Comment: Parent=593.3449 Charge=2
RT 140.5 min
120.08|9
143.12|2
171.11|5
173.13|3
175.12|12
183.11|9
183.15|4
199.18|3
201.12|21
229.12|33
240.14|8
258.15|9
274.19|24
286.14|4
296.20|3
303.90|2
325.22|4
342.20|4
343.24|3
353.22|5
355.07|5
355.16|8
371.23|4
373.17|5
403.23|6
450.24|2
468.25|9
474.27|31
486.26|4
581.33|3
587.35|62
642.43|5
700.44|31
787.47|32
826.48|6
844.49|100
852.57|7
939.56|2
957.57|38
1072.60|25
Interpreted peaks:
175.12  y1 +R
274.19  y2 +V
403.23  y3 +E
474.27  y4 +A
587.35  y5 +I
700.44  y6 +I
787.47  y7 +S
844.49  y8 +G
957.57  y9 +L
1072.60  y10 +D
229.12  b2 +LD
342.20  b3 +L
486.26  b5 +GS
826.48  y8-H2O
939.56  y9-H2O
468.25  b5-H2O
581.33  b6-H2O
201.12  a2
143.12  internal-LG-CO
171.11  internal-LG
240.14  internal-LGS-H2O
258.15  internal-LGS
286.14  internal-DLG
371.23  internal-LGSI
373.17  internal-DLGS
Call: LDLGSIIAEVR, very high
Elemental formula: C52H92N14O17
Monoisotopic mass: 1184.6765 Da
Matched intensity: 87%
Backbone bonds with an ion: 10 of 10
Measured neutral mass: 1184.675 Da

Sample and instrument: This one is from Homo sapiens. The sample: material: stimulated saliva; extract: LysC and trypsin digest; method: nano-LC C18 reversed phase, Q Exactive HF, top12 DDA HCD. The technique used to fragment the peptides was HCD.